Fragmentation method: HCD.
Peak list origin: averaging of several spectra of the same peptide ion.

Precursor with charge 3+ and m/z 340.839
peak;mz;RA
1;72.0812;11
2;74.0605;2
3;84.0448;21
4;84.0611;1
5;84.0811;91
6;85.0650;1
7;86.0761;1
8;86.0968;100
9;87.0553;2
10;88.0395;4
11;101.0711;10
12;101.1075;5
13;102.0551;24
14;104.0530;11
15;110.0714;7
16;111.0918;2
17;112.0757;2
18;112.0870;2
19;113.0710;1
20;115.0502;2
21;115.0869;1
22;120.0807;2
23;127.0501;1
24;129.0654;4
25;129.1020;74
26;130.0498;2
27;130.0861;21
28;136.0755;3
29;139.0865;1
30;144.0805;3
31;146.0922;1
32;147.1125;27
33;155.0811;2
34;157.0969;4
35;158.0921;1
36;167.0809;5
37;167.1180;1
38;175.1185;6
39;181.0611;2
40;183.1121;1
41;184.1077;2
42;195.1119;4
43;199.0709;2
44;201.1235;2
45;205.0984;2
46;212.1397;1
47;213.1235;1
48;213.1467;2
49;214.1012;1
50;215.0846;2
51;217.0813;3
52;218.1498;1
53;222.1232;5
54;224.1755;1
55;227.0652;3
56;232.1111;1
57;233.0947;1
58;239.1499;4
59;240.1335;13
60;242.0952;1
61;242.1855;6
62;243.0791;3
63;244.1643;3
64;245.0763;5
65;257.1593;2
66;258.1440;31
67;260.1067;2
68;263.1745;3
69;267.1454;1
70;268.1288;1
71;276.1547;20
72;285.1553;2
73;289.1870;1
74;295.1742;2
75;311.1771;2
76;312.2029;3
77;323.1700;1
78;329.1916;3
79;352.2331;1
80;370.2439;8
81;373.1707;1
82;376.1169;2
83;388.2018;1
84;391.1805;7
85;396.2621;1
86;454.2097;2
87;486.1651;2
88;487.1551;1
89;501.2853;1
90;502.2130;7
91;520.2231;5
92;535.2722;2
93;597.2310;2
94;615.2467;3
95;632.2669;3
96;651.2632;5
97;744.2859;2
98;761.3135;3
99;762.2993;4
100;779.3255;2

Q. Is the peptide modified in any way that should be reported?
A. No, there is none to report.

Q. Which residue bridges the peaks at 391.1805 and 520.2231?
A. Here the gap is 129.0426, a match for glutamate (E) with its residue mass of 129.0426.

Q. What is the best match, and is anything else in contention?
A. LKQMEDEK (confidence 99%)

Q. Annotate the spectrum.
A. imm(L/I) 86.0968; imm(K-NH3) 84.0811; y1-H2O 129.1020; y2-H2O 258.1440; y1 147.1125; imm(E) 102.0551; y1-NH3 130.0861; imm(E-H2O) 84.0448; y2 276.1547; imm(M) 104.0530; imm(Q) 101.0711; b3 370.2439; y3 391.1805; y4-H2O 502.2130; b2 242.1855; imm(K) 101.1075; y5 651.2632; y4 520.2231; y6-NH3 762.2993; imm(D) 88.0395; y6-H2O 761.3135; y6 779.3255; y1²⁺ 74.0605; internal-MED 376.1169; y7²⁺ 454.2097; internal-KQM 388.2018; y3-H2O 373.1707; b3-H2O 352.2331; b2-H2O 224.1755; b4 501.2853

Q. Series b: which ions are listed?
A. b2, b3 and b4.